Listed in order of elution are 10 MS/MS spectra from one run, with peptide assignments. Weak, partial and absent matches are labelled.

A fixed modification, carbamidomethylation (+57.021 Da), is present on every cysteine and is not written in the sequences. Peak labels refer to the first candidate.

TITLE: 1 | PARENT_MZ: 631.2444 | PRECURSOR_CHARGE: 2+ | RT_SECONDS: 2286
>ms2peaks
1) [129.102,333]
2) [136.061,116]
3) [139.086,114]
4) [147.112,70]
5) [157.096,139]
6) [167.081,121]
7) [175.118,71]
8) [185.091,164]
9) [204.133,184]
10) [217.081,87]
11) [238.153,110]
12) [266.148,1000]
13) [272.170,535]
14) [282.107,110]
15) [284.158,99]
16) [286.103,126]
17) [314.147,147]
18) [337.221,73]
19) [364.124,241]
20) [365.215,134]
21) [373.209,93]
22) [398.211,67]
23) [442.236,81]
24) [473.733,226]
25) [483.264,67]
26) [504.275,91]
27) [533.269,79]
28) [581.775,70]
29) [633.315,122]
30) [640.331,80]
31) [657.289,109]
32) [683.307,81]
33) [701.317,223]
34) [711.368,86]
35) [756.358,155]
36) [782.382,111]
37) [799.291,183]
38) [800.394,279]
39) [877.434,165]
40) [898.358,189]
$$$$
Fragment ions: 266.15 = b3-98, 272.17 = y2, 364.12 = b3, 701.32 = y7-98, 898.36 = y8, 799.29 = y7, 365.22 = b4-98, 167.08 = b2-98, 217.08 = int DT, 442.24 = y4-98, 175.12 = y1
Putative peptide: S[Phospho]PVVSGDTS[Phospho]PR
ID confidence: strong
Cleavages seen: 4 of 10
Observed mass: 1260.474 Da
Stretches of unproven order: S1-V3, S5-S9

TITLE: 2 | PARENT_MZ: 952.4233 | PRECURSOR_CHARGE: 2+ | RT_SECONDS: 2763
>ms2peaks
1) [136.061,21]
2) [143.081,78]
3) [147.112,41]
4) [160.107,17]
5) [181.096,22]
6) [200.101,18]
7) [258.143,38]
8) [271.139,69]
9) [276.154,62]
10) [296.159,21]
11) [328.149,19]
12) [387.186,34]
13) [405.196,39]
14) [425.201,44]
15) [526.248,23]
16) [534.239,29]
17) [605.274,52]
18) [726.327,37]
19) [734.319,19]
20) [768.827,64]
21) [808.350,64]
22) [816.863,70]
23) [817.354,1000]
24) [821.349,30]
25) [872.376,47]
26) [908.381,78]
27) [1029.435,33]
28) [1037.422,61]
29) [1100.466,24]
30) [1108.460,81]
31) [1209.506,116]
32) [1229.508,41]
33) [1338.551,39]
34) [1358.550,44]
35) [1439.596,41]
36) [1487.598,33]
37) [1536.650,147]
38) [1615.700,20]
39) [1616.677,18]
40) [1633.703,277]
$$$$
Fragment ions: 817.35 = y16^2+, 1633.70 = y16, 1536.65 = y15, 908.38 = y19-17^2+, 143.08 = b2, 271.14 = b4, 808.35 = y16-18^2+, 768.83 = y15^2+, 872.38 = y18-18^2+, 1615.70 = y16-18, 200.10 = int AAG, 1616.68 = y16-17
Putative peptide: AAAGPSTRAS[Phospho]SAAGAAALS[Phospho]R
ID confidence: very weak
Other candidates: AAAGPS[Phospho]TRASSAAGAAALS[Phospho]R [very weak]; AAAGPST[Phospho]RASSAAGAAALS[Phospho]R [very weak]; AAAGPSTRASS[Phospho]AAGAAALS[Phospho]R [very weak]
Observed mass: 1902.832 Da

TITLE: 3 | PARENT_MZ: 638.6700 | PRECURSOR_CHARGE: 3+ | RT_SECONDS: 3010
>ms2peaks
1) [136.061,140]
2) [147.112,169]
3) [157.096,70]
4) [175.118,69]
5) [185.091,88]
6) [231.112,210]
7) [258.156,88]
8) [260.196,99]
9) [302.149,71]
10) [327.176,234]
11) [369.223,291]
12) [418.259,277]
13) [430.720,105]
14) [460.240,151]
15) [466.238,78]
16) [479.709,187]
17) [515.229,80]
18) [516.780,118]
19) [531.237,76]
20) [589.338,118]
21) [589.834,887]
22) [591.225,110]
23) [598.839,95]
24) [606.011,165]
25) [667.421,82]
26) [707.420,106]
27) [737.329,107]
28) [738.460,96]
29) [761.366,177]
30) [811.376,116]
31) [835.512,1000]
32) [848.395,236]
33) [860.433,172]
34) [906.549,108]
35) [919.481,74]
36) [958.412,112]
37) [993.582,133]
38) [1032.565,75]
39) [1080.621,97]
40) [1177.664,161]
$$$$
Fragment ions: 835.51 = y8, 418.26 = y8^2+, 327.18 = b3-98, 147.11 = y1, 606.01 = precursor-98^3+, 1177.66 = y12, 993.58 = y10, 589.34 = y12^2+, 591.23 = b5-18, 906.55 = y9, 737.33 = b6, 1080.62 = y11, 738.46 = y7, 185.09 = int PS, 258.16 = b2, 667.42 = y6, 531.24 = b10-18^2+, 157.10 = int PS-28
Putative peptide: RTS[Phospho]PSKPSSAPALRPGPK
ID confidence: strong
Cleavages seen: 9 of 17
Observed mass: 1912.988 Da
Stretches of unproven order: R1-T2, S3-K6, L13-P17

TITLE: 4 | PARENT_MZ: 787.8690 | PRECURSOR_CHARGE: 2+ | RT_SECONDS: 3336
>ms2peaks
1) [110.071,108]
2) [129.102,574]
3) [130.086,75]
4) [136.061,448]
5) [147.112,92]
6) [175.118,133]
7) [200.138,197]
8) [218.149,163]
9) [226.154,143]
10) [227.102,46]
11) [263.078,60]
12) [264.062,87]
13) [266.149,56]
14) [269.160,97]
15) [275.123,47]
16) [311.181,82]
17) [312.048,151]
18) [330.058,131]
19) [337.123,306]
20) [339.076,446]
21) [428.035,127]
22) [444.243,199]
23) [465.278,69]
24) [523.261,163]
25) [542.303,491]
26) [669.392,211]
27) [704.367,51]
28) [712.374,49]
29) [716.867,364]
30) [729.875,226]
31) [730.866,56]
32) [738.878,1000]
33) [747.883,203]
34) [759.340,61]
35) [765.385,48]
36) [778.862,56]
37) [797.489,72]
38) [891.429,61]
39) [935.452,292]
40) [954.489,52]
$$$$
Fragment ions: 738.88 = precursor-98^2+, 542.30 = y6, 935.45 = b9-98, 523.26 = b5, 175.12 = y1, 311.18 = b3, 778.86 = precursor-18^2+, 954.49 = y10-98, 712.37 = y8-98, 765.39 = b7
Putative peptide: GPRPDLETS[Phospho]PGAAAR
ID confidence: moderate
Other candidates: GPRPDLET[Phospho]SPGAAAR [very weak]
Observed mass: 1573.723 Da

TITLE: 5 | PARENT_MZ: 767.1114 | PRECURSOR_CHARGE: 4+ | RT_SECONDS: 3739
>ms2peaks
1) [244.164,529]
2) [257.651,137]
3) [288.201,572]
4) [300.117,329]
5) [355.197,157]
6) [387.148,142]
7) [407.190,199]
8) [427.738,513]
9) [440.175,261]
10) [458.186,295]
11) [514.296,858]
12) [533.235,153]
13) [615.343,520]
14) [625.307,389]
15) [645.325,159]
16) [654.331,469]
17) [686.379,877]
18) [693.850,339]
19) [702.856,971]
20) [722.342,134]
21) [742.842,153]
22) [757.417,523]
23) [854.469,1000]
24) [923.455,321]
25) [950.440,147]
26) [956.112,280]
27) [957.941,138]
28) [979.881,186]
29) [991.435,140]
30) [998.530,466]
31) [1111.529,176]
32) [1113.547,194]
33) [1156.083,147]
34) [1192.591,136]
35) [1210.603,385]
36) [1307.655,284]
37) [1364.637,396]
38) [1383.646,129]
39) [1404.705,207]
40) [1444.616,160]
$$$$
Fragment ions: 854.47 = y8, 702.86 = y14^2+, 686.38 = y6, 514.30 = y4, 288.20 = y2, 757.42 = y7, 615.34 = y5, 427.74 = y8^2+, 654.33 = y13^2+, 998.53 = y10, 1210.60 = y12, 693.85 = y14-18^2+, 300.12 = int PSD, 458.19 = int PSDSA, 1307.66 = y13, 956.11 = y28^3+, 1404.71 = y14, 407.19 = int PPPD, 1113.55 = y11, 645.33 = y13-18^2+, 355.20 = int PEK, 1156.08 = y23-98^2+, 387.15 = int PSDS, 257.65 = y4^2+, 1192.59 = y12-18
Putative peptide: AQPSDSAPEKGNKS[Phospho]PSPPPDGSPAATPEIR
ID confidence: weak
Other candidates: AQPSDSAPEKGNKSPS[Phospho]PPPDGSPAATPEIR [very weak]
Observed mass: 3064.416 Da

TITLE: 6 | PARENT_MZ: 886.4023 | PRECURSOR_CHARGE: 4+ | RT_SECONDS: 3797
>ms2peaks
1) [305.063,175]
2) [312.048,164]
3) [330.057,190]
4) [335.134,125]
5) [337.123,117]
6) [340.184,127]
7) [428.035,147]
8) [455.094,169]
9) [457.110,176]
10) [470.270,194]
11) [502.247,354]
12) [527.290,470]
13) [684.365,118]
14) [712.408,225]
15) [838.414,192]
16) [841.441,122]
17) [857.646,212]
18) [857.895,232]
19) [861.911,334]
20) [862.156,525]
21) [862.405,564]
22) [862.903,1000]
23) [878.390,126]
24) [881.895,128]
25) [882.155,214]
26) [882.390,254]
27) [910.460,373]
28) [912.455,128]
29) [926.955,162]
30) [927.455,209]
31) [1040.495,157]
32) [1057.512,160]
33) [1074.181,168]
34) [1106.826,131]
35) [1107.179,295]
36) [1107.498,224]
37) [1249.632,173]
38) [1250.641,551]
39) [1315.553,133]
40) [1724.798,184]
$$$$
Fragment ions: 862.90 = y17^2+, 862.41 = precursor-98^4+ 13C2, 862.16 = precursor-98^4+ 13C, 527.29 = y5, 861.91 = precursor-98^4+, 712.41 = y7, 927.46 = y18^2+ 13C, 470.27 = y4, 1724.80 = y17, 305.06 = b2, 926.96 = y18^2+, 1057.51 = y10, 1040.50 = y10-17, 881.90 = precursor-18^4+, 841.44 = y8
Putative peptide: HS[Phospho]PGVSKEDSEEQTVKPGPEEGTSEEGKGPPTR
ID confidence: strong
Cleavages seen: 8 of 32
Observed mass: 3541.580 Da
Stretches of unproven order: H1-S2, P3-V15, P17-T23, S24-E25, G27-K28, P30-R33

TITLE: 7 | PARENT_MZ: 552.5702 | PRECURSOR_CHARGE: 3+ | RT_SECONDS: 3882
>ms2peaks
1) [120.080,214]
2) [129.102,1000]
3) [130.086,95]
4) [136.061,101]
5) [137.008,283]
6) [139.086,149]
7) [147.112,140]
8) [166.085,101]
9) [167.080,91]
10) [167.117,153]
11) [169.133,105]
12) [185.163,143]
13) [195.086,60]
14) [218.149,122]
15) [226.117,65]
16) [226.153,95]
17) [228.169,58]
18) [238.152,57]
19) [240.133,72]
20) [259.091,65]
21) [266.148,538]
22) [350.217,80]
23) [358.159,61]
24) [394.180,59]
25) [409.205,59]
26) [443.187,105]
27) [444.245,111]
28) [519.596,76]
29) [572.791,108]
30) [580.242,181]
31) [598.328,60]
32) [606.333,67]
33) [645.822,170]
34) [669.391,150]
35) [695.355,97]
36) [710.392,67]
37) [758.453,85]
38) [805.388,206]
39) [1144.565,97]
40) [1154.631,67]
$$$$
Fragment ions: 120.08 = imm(F), 185.16 = a2, 166.09 = y1, 350.22 = b3, 606.33 = b6, 409.21 = y3
Putative peptide: VLHGAQTS[Phospho]DEEKDF
ID confidence: weak
Other candidates: VLHGAQT[Phospho]SDEEKDF [very weak]
Observed mass: 1654.689 Da

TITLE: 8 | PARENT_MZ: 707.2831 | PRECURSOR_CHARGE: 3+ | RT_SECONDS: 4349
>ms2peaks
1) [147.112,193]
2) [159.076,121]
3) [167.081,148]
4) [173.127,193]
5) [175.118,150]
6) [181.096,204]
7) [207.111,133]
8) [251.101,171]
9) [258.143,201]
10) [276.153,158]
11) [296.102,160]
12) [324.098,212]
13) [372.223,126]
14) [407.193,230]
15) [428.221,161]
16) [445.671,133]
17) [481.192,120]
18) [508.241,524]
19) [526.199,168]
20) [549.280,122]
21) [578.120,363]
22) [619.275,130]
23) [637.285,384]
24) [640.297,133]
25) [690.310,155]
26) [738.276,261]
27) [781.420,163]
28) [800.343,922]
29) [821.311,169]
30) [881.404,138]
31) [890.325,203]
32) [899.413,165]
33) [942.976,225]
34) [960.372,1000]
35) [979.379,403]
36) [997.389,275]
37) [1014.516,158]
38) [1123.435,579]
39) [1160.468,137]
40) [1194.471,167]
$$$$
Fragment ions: 960.37 = y7, 800.34 = y6, 1123.44 = y8, 508.24 = y4, 979.38 = b9-18, 637.29 = y5, 997.39 = b9, 738.28 = b6, 407.19 = y3, 324.10 = int YC, 258.14 = y2-18, 147.11 = y1, 821.31 = b7-18, 526.20 = b4, 1194.47 = y9, 899.41 = b9-98, 428.22 = b4-98, 296.10 = int YC-28, 276.15 = y2, 640.30 = b6-98, 619.28 = y5-18, 159.08 = int SA
Putative peptide: TTRS[Phospho]PDTSAYCYETMEK
ID confidence: moderate
Other candidates: TT[Phospho]RSPDTSAYCYETMEK [very weak]
Observed mass: 2118.827 Da

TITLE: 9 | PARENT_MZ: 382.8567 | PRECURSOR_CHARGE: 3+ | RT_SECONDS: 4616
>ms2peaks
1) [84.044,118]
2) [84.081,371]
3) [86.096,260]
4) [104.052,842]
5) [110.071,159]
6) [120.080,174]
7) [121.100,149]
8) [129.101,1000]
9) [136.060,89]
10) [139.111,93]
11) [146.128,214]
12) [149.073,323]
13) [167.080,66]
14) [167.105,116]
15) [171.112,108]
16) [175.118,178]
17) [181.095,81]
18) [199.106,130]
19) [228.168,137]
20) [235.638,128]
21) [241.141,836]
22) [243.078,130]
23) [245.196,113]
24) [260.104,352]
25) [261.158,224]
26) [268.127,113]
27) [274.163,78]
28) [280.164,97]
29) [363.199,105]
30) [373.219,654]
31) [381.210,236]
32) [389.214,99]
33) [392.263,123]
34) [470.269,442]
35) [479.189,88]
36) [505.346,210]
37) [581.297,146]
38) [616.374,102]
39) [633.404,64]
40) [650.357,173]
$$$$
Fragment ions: 373.22 = y3, 470.27 = y4, 86.10 = imm(L/I), 381.21 = b4-98, 175.12 = y1, 650.36 = y6-18, 199.11 = b2, 235.64 = y4^2+, 268.13 = b3-98, 171.11 = a2, 479.19 = b4, 181.10 = b2-18
Putative peptide: TPS[Phospho]LPTPPTR
ID confidence: weak
Other candidates: T[Phospho]PSLPTPPTR [very weak]; TPSLPT[Phospho]PPTR [very weak]
Observed mass: 1145.548 Da

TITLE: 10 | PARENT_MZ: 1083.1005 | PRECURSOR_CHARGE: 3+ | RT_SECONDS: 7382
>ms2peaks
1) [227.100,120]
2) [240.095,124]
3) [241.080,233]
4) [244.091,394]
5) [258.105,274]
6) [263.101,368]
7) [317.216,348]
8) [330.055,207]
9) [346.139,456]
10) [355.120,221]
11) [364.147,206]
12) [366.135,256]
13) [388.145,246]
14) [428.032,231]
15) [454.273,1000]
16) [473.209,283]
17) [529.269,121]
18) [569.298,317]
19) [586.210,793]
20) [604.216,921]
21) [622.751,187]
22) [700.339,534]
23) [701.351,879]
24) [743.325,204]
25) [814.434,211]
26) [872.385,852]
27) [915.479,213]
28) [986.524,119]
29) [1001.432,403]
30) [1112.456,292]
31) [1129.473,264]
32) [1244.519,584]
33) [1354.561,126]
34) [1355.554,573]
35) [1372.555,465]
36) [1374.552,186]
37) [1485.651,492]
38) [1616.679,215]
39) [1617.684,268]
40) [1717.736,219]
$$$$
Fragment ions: 454.27 = y4, 604.22 = b5-17, 872.39 = y8, 1244.52 = y11, 1355.55 = y12-17, 700.34 = y6, 1485.65 = y13, 1372.56 = y12, 346.14 = int FDT-18, 1001.43 = y9, 244.09 = int DQ, 263.10 = int FD, 317.22 = y3, 569.30 = y5, 1112.46 = y10-17, 258.11 = b2, 1617.68 = y14 13C, 1129.47 = y10, 388.15 = b3-17, 241.08 = b2-17, 1717.74 = y15, 1616.68 = y14, 364.15 = int FDT, 743.33 = y13^2+, 622.75 = y11^2+, 1354.56 = y12-18, 240.10 = b2-18
Putative peptide: QEFDTMEDQAGDYTMLQDQEGDMDHGLK
ID confidence: strong
Cleavages seen: 13 of 27
Observed mass: 3246.280 Da
Stretches of unproven order: Q1-E2, F3-Y13, G21-D22, G26-K28

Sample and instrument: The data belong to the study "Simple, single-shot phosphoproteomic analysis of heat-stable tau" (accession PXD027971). Species listed for the study: Macaca mulatta and Rattus norvegicus. The study develops an antibody-free, single-shot LC-MS/MS method to profile phosphorylation across the whole heat-stable tau protein, first in young versus aged rat frontal cortex and then in rhesus macaque prefrontal cortex. Macaques of different ages, young (<18 years) and aged (>18 years), including an aged animal with known low tau phosphorylation, were analysed. Each sample was run as total lysate and after TiO2 phosphopeptide enrichment, using either DTT or TCEP reduction. The digesting enzyme was trypsin. Instrument for these spectra: Q Exactive.